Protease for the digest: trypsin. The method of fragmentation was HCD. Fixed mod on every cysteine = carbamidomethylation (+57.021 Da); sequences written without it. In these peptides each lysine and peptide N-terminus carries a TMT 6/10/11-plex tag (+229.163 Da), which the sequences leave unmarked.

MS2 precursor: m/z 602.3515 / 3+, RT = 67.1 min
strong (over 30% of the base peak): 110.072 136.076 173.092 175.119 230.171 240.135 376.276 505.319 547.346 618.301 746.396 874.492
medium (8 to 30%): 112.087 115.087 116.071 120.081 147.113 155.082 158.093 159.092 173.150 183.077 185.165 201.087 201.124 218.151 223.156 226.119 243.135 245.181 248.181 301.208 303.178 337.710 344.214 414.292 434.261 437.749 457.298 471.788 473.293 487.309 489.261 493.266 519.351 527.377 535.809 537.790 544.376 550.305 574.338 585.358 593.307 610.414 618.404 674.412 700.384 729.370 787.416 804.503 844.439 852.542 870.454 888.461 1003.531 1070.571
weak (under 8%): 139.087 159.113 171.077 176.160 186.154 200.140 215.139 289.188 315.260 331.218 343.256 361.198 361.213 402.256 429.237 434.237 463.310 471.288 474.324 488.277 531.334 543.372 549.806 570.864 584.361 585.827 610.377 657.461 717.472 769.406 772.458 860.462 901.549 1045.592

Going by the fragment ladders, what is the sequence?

In neutral form, the 3+ precursor at m/z 602.3515 has a mass of 1804.033 Da.

y ions, from the C-terminus, starting at water plus a proton (19.018):
y1 376.276: +357.258 = K(+229.16)
y2 505.319: +129.043 = E
y3 618.404: +113.085 = L/I
y4 717.472: +99.068 = V
y5 804.503: +87.031 = S
Spacing between the final y ion and MH+: 1000.54 = a gap (residues unknown)

b series read N-terminus first; origin at a proton (1.007):
b1 344.214: +343.207 = N with the terminal +229.16
b2 457.298: +113.084 = L/I
b3 585.358: +128.060 = Q
b4 700.384: +115.026 = D
b5 787.416: +87.032 = S
b6 888.461: +101.045 = T

Across the two ladders, b 888.461 to the complement of y 804.503: 113.08 = L/I

The peptide matched here is NIQDSTISVIEK; its mass is calculated as 1804.035 Da. The steps do not tell L from I, so the letters chosen there are not shown by the ladders.

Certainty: high
Identified fragments: {"y1": 376.276, "y2": 505.319, "y3": 618.404, "y4": 717.472, "y5": 804.503, "b1": 344.214, "b2": 457.298, "b3": 585.358, "b4": 700.384, "b5": 787.416, "b6": 888.461, "y2-H2O": 487.309, "b5-H2O": 769.406, "b6-H2O": 870.454, "b8-H2O": 1070.571, "cleaved tag": 230.171}